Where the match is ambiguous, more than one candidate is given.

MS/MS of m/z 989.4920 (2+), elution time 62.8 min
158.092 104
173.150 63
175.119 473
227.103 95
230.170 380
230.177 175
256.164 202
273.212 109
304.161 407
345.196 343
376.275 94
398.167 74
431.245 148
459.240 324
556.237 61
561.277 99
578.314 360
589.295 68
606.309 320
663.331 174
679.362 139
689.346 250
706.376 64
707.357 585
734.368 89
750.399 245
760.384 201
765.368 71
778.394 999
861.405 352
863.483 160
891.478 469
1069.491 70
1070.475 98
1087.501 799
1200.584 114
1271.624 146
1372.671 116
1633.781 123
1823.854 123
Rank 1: [TMT6plex]-DNFTAIPEGTNGVEER - 0.99
PTMs: a TMT 6/10/11-plex tag on the N-terminus | Chemical formula: C81[13C]4H133N22[15N]O31 | Precursor error: +2.6 ppm | Matched intensity: 83% | Bond coverage: 10 of 15 | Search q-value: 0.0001 | Protein match: Dihydropyrimidinase-related protein 3 (DPYSL3, Q14195) | Position in protein: 346-361 | Measured neutral mass: 1976.969 Da
Fragment matches: b5 at 778.39, y10 at 1087.50, b4 at 707.36, y1 at 175.12, b6 at 891.48, y2 at 304.16, tag ion at 230.17, a3 at 578.31, y8 at 861.41, b1 at 345.20, b2 at 459.24, b3 at 606.31, b4-H2O at 689.35, a5 at 750.40, a6 at 863.48, a2 at 431.25, y12 at 1271.62, a4 at 679.36, y15 at 1633.78, y13 at 1372.67, y11 at 1200.58, y1-NH3 at 158.09, y10-NH3 at 1070.48, internal PE at 227.10, y10-H2O at 1069.49, y5 at 589.30, internal PEGTNG at 556.24

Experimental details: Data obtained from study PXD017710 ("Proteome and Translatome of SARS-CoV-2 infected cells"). Derived from Homo sapiens. The sample: run type: fraction series; material: cells; fraction: 1. Digestion protease: trypsin. The mass spectrometer used was Q Exactive HF, with HCD as the fragmentation method.